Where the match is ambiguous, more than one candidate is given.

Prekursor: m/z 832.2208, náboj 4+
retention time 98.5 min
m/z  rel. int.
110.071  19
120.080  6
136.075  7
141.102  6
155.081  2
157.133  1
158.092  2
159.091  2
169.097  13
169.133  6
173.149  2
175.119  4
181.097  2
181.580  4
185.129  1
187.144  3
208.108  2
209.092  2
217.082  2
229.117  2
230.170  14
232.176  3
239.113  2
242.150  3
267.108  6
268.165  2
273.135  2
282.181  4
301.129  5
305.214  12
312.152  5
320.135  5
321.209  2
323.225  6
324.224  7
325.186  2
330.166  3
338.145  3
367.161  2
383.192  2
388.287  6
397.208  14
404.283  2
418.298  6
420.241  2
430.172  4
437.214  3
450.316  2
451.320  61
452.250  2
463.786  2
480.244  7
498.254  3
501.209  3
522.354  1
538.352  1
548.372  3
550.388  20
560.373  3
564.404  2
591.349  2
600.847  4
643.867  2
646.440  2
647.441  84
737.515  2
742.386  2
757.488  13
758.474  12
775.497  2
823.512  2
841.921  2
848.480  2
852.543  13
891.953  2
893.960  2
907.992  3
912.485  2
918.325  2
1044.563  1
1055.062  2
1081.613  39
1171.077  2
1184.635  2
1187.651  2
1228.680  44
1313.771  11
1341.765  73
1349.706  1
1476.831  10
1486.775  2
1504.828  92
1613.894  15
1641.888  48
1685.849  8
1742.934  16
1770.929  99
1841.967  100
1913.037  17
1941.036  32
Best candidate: (tmtpro)-K(tmtpro)DNDFIYHEAVPALDTLQPVK(tmtpro)
Match confidence: confident
Modified residues: a TMTpro tag on the N-terminus, a TMTpro tag on K1 and a TMTpro tag on K21 | Matched intensity: 87% | Backbone bonds with an ion: 15 of 20 | Protein's organism: Mus musculus | Neutral mass: 3324.854 Da
Interpreted peaks: 110.071 immonium H; 120.080 immonium F; 136.075 immonium Y; 141.102 int(PA-CO); 157.133 int(AL-CO); 169.097 int(PA); 185.129 int(AL); 217.082 int(DT); 229.117 int(LD); 239.113 int(HE-CO); 242.150 int(LQ); 267.108 int(HE); 268.165 int(AVP); 273.135 int(YH-CO); 282.181 int(PAL); 301.129 int(YH); 305.214 cleaved tag; 312.152 int(LDT-H2O); 320.135 int(HEA-H2O); 324.224 y3^2; 325.186 int(QPV); 330.166 int(LDT); 338.145 int(HEA); 397.208 int(EAVP); 430.172 int(YHE); 437.214 int(HEAV); 451.320 y1; 498.254 int(PALDT); 501.209 int(YHEA); 550.388 y2; 647.441 y3; 737.515 b1; 757.488 y4-H2O; 758.474 y4-NH3; 775.497 y4; 852.543 b2; 912.485 b10-H2O^2; 1055.062 b13^2; 1081.613 b4; 1228.680 b5; 1313.771 a6; 1341.765 b6; 1476.831 a7; 1504.828 b7; 1613.894 a8; 1641.888 b8; 1742.934 a9; 1770.929 b9; 1841.967 b10; 1913.037 a11; 1941.036 b11

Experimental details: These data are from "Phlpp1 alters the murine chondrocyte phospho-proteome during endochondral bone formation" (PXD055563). Taxonomy: Mus musculus. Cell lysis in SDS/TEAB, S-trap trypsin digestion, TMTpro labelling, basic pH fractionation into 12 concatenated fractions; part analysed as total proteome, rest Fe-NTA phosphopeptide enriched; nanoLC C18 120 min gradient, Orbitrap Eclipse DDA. Sample details: material: chondrocytes; extract: total protein (unenriched); fraction: 06. Digestion protease: trypsin.